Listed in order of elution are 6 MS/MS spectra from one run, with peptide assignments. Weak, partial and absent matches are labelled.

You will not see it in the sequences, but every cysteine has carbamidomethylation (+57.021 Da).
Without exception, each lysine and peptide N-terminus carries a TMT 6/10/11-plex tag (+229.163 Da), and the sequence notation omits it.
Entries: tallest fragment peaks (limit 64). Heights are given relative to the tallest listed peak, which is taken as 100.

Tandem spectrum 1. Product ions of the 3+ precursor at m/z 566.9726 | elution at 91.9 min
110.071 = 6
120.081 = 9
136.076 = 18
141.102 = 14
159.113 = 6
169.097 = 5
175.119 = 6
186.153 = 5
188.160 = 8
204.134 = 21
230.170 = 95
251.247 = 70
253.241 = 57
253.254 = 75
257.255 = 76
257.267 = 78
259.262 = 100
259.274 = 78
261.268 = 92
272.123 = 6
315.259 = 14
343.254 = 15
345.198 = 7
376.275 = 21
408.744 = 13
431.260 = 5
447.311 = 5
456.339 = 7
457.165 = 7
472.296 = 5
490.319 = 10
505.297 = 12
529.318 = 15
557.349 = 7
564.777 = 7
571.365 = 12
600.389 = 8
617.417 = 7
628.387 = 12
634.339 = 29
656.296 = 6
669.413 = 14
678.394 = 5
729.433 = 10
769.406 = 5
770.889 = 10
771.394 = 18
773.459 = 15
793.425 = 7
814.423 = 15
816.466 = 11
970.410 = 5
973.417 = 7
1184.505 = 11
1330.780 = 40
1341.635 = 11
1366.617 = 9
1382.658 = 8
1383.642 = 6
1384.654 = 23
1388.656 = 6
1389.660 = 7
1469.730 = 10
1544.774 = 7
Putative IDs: {"LLDQADNTSNK with a sodium ion in place of a proton (+21.982 Da); the site is not settled": "tentative, 40%", "something unlisted": "tentative, 60%"}
Assignments:
230.170 → tag ion
315.259 → a1
343.254 → b1
376.275 → y1
456.339 → b2
490.319 → y2
564.777 → y8 2+
571.365 → b3
678.394 → y4

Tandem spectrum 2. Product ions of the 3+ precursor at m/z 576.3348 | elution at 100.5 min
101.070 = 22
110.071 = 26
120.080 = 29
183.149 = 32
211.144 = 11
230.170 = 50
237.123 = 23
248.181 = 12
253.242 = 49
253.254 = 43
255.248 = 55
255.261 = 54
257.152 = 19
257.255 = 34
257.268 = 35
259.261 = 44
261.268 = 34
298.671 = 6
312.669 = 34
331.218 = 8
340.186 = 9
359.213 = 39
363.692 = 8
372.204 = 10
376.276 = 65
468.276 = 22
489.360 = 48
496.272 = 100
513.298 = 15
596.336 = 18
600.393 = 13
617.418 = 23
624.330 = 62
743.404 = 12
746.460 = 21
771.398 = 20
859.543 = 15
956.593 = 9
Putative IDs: none found

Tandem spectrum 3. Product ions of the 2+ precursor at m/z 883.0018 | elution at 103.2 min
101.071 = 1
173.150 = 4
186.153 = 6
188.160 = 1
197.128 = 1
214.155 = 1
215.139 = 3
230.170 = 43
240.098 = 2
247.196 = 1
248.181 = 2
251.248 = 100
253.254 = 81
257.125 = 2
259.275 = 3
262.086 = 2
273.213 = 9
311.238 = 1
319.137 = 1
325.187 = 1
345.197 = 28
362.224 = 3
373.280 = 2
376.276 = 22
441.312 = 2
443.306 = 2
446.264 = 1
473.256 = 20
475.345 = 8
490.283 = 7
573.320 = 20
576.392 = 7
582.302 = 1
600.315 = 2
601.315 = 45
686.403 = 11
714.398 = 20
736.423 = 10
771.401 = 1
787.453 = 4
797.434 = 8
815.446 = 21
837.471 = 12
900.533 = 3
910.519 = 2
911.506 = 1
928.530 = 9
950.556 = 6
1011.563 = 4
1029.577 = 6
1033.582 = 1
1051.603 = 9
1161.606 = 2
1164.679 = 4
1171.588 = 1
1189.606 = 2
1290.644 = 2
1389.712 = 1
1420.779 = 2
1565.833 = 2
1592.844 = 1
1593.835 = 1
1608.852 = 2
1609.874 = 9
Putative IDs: not identified

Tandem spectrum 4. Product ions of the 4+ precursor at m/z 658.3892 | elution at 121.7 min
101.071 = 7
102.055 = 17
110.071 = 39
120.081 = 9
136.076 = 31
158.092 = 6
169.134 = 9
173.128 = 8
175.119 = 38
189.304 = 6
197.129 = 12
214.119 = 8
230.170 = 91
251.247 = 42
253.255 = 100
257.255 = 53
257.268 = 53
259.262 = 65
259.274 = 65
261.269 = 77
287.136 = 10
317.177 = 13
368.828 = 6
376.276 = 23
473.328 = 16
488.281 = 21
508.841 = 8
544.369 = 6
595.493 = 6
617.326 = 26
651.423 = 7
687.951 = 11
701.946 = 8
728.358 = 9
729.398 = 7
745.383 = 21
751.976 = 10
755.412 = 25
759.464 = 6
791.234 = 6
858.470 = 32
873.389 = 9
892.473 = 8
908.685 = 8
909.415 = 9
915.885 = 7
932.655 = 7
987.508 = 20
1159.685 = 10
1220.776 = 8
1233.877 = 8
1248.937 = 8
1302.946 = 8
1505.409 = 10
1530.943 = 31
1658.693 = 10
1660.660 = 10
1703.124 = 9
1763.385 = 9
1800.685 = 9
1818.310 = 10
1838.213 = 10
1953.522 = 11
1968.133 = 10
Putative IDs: {"KKLDETQIELQEAVE(me)R": "fair, 70%", "something unlisted": "speculative, 30%"}
Assignments:
101.071 → Imm-Q
102.055 → Imm-E
158.092 → y1-NH3
175.119 → y1
230.170 → tag ion
488.281 → y4
617.326 → y5
651.423 → b5 2+
701.946 → b6 2+
728.358 → y6-NH3
745.383 → y6
858.470 → y7
987.508 → y8
1530.943 → b7

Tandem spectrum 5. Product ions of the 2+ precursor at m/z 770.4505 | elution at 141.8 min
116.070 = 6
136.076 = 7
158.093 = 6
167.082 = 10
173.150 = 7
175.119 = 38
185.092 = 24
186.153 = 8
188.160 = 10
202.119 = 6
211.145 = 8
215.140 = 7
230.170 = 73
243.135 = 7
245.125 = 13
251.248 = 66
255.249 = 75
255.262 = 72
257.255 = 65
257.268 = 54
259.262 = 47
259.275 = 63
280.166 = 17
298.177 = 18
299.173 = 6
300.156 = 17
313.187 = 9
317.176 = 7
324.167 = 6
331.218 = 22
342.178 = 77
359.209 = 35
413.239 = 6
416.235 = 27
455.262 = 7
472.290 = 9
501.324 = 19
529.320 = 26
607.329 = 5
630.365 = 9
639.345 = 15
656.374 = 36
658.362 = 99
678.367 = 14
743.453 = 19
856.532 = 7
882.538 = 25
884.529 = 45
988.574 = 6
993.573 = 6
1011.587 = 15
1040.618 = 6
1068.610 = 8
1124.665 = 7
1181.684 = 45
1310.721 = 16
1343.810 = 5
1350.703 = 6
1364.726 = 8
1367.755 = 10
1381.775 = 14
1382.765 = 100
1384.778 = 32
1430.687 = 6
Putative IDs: no peptide assigned

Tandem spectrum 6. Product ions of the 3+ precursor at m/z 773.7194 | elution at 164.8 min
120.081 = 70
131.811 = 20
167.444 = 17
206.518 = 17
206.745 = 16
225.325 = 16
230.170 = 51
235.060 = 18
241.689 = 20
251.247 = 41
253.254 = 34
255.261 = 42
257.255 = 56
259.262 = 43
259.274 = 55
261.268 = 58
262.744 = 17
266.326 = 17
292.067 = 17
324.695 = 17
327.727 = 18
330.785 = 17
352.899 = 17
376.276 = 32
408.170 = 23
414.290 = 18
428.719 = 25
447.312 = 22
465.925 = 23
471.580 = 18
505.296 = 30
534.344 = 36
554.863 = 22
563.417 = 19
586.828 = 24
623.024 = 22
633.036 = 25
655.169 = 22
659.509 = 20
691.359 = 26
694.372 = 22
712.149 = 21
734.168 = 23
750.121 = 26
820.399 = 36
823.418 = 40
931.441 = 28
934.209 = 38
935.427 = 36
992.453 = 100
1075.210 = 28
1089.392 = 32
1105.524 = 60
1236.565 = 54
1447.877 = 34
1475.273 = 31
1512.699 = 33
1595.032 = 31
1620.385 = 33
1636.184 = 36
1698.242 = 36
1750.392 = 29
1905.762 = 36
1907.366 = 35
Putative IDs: {"QFADEN(deam)GLMFLECSAK": "firm, 99%"}
Mods: deamidation on N6 | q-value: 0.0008 | Order not shown by the fragments: Q1-F2, A3-D4, F10-L11
Assignments:
120.081 → Imm-F
230.170 → tag ion
376.276 → y1
447.312 → y2
505.296 → b2
534.344 → y3
691.359 → b4
694.372 → y4
820.399 → b5
823.418 → y5
935.427 → b6
992.453 → b7
1105.524 → b8
1236.565 → b9

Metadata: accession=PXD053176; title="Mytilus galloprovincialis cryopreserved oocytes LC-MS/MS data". The sample was prepared from Mytilus galloprovincialis. The study tests how two cryoprotectants, dimethyl sulfoxide and ethylene glycol, affect Mediterranean mussel oocytes, either alone with flash freezing or followed by monitored slow freezing, against seawater controls. Oocytes from four females were split into five treatments. The 20 samples were TMT-labelled and pooled, so each run holds a mix of conditions. Recorded for this sample: material: oocytes; multiplexed conditions: seawater control, DMSO 1.5 M, ethylene glycol 1.5 M, each cryoprotectant with flash freezing or monitored slow freezing; fraction: 4. Peptides were generated by digestion with trypsin. Which instrument? LTQ Orbitrap Elite.